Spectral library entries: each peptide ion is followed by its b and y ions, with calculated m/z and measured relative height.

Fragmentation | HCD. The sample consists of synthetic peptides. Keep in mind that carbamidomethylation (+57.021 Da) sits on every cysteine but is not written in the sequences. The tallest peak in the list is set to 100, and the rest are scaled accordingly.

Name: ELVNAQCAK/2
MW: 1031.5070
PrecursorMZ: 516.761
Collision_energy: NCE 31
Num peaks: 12
147.113 11 y1
218.150 9 y2
243.134 41 b2
342.202 2 b3
346.163 2 y6++
378.181 29 y3
395.697 4 y7++
506.239 14 y4
577.276 43 y5
691.319 100 y6
790.388 65 y7
903.472 2 y8

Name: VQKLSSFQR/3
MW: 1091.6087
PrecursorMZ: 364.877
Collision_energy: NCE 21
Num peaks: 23
152.092 1 y2++
175.119 10 y1
225.627 10 y3++
228.134 17 b2
235.160 1 b4++
269.143 6 y4++
278.676 3 b5++
303.178 42 y2
312.659 2 y5++
322.192 2 b6++
356.229 3 b3
369.201 2 y6++
395.727 1 b7++
433.248 100 y7++
450.246 43 y3
469.313 4 b4
497.277 93 y8++
537.278 45 y4
556.345 3 b5
624.310 58 y5
643.377 3 b6
737.394 51 y6
865.489 1 y7

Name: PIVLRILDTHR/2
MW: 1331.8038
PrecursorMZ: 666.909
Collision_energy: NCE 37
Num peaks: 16
175.119 90 y1
211.144 44 b2
310.213 27 b3
312.178 8 y2
413.226 100 y3
423.297 5 b4
455.764 4 y7++
512.307 5 y8++
528.253 5 y4
579.398 8 b5
641.337 9 y5
754.421 19 y6
805.566 5 b7
920.593 100 b8
1021.640 11 b9
1158.699 13 b10

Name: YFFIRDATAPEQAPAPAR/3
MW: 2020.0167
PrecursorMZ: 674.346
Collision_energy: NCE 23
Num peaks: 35
172.108 1 y3++
175.119 2 y1
256.153 21 y5++
291.672 3 y6++
311.139 8 b2
343.209 6 y3
355.701 2 y7++
414.246 3 y4
458.207 2 b3
468.749 68 y9++
504.267 8 y10++
507.756 2 b8++
511.299 100 y5
543.274 5 b9++
582.336 25 y6
591.801 3 b10++
656.322 6 b11++
710.394 18 y7
720.351 15 b12++
725.873 3 y14++
727.393 1 b5
755.870 29 b13++
782.416 4 y15++
804.396 1 b14++
839.437 5 y8
855.950 19 y16++
913.457 4 b7
929.484 2 y17++
936.490 20 y9
1007.527 2 y10
1014.504 9 b8
1085.542 66 b9
1311.637 7 b11
1439.695 2 b12
1510.733 8 b13

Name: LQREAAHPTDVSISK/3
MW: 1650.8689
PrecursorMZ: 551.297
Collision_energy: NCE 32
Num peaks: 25
147.113 25 y1
234.145 39 y2
242.150 3 b2
347.229 2 y3
398.251 2 b3
403.717 39 b7++
423.732 70 y8++
434.261 8 y4
452.243 3 b8++
492.261 4 y9++
502.767 7 b9++
527.294 4 b4
533.329 10 y5
560.281 46 b10++
563.299 1 y11++
598.331 6 b5
609.815 24 b11++
648.356 17 y6
653.331 42 b12++
669.368 66 b6
709.873 5 b13++
749.404 27 y7
753.389 11 b14++
806.427 100 b7
846.457 62 y8

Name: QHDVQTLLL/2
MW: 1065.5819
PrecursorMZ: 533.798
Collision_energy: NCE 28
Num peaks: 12
132.102 24 y1
245.186 57 y2
266.125 3 b2
304.643 4 b5++
355.167 16 b6++
381.152 3 b3
411.709 17 b7++
480.220 6 b4
608.279 12 b5
709.326 59 b6
822.410 100 b7
935.495 20 b8

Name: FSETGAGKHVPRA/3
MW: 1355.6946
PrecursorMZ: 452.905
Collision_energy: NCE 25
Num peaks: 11
235.108 13 b2
290.172 4 y5++
343.209 12 y3
418.248 4 y8++
446.759 16 y9++
497.283 33 y10++
561.804 56 y11++
579.336 14 y5
605.320 100 y12++
634.331 38 b12++
764.453 2 y7

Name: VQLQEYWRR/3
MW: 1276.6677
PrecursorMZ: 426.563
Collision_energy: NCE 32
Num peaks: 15
166.114 1 y2++
175.119 18 y1
228.134 12 b2
259.153 1 y3++
331.220 1 y2
340.685 10 y4++
405.206 5 y5++
469.236 19 y6++
525.778 100 y7++
552.285 1 b8++
589.807 51 y8++
680.363 3 y4
809.405 2 y5
937.464 1 y6
1050.548 1 y7

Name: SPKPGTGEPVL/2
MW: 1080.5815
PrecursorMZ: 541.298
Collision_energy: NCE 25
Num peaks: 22
132.102 9 y1
185.092 3 b2
231.170 2 y2
313.187 14 b3
328.223 51 y3
377.690 11 b8++
410.240 1 b4
426.217 100 b9++
449.256 1 y9++
457.266 1 y4
475.751 52 b10++
497.782 4 y10++
514.287 1 y5
568.309 3 b6
615.335 1 y6
625.330 3 b7
672.356 1 y7
754.373 81 b8
769.409 13 y8
851.426 1 b9
897.504 2 y9
950.494 16 b10

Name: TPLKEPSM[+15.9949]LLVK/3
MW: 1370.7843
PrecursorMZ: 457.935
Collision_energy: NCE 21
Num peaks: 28
147.113 13 y1
199.108 21 b2
246.181 5 y2
285.168 2 b5++
310.196 1 y5++
312.192 4 b3
333.695 3 b6++
359.265 4 y3
377.211 6 b7++
402.238 9 y7++
440.287 2 b4
450.728 6 b8++
466.760 1 y8++
472.349 9 y4
507.270 10 b9++
530.807 26 y9++
563.812 12 b10++
569.329 4 b5
587.349 100 y10++
613.347 5 b11++
619.385 8 y5
635.876 94 y11++
706.417 3 y6
803.470 14 y7
900.450 1 b8
932.512 11 y8
1013.534 2 b9
1060.607 2 y9

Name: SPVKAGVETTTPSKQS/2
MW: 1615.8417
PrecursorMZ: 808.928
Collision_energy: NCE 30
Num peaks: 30
185.092 31 b2
234.108 21 y2
284.160 38 b3
362.203 19 y3
412.255 23 b4
449.235 8 y4
483.293 53 b5
540.314 10 b6
546.288 100 y5
639.382 23 b7
647.336 18 y6
667.352 28 y13++
692.378 15 b14++
716.886 10 y14++
748.384 9 y7
756.407 65 b15++
765.412 19 y15++
768.425 15 b8
849.431 15 y8
869.473 13 b9
970.520 14 b10
978.474 21 y9
1071.568 57 b11
1077.542 5 y10
1134.564 47 y11
1205.601 47 y12
1255.653 9 b13
1333.696 21 y13
1383.748 16 b14
1432.764 6 y14